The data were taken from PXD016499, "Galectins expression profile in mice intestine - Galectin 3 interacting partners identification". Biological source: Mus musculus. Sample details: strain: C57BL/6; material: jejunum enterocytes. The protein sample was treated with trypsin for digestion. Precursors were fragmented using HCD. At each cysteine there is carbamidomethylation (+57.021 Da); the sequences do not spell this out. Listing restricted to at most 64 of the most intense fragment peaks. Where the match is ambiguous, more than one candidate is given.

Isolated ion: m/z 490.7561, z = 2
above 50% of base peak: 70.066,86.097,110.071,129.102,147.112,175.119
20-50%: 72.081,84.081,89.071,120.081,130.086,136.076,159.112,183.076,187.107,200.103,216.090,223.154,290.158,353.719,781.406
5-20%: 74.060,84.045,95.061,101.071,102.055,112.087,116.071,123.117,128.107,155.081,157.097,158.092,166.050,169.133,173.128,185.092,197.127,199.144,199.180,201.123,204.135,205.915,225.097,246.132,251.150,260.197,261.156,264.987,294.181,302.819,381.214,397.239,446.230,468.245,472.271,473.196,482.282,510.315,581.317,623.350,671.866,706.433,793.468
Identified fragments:
m/z 147.112: y1
m/z 294.181: y2
m/z 381.214: y3
m/z 468.245: y4
m/z 781.406: y7
m/z 200.103: b2
m/z 129.102: y1-H2O
m/z 130.086: y1-NH3
m/z 446.230: y8-H2O++
m/z 183.076: b2-NH3
m/z 84.045: E-H2O immonium
m/z 84.081: K-NH3 immonium
m/z 86.097: L/I immonium
m/z 101.071: Q immonium
m/z 102.055: E immonium
m/z 120.081: F immonium
Possible sequences:
1) AQAELSSFK [0.99]
PTMs: none | Formula: C43H69N11O15 | Bond coverage: 5 of 8 | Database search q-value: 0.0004 | Species: Mus musculus | Measured neutral mass: 979.498 Da